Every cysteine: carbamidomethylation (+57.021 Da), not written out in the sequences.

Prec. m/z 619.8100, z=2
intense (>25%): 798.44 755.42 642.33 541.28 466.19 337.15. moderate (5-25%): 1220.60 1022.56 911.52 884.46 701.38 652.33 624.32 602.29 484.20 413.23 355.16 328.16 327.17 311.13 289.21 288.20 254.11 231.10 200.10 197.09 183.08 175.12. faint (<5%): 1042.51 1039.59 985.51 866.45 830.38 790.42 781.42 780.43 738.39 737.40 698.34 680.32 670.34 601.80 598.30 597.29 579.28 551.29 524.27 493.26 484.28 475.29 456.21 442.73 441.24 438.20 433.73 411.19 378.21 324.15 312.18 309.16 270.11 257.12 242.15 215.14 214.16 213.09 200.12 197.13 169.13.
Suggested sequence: VN[Ammonia-loss]GTELTGATHR - favoured, 75%
Observed mass: 1237.605 Da
Peak labels: 175.12: y_1, 197.09: b_2, 197.13: int LT-H2O, 213.09: int TE-H2O, 215.14: int LT, 231.10: int TE, 254.11: b_3, 312.18: y_2, 327.17: a_4, 337.15: b_4-H2O, 355.16: b_4, 378.21: y_7++, 413.23: y_3, 433.73: y_8-H2O++, 442.73: y_8++, 466.19: b_5-H2O, 493.26: y_9++, 541.28: y_5, 579.28: b_6-H2O, 597.29: b_6, 624.32: y_6-H2O, 642.33: y_6, 670.34: a_7, 680.32: b_7-H2O, 698.34: b_7, 738.39: y_7-NH3, 755.42: y_7, 866.45: y_8-H2O, 884.46: y_8, 985.51: y_9

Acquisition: Organisms in this study: Spodoptera frugiperda and Trichoplusia ni. Sample conditions: strain: High Five; material: cells; extract: tryptic peptides, high pH reversed-phase prefractionated; method: MaxQuant Andromeda peak list, HCD FTMS. The sample was digested using trypsin. These are deconvoluted peaks, so an ion of higher charge, the precursor included, can appear at its 1+ m/z.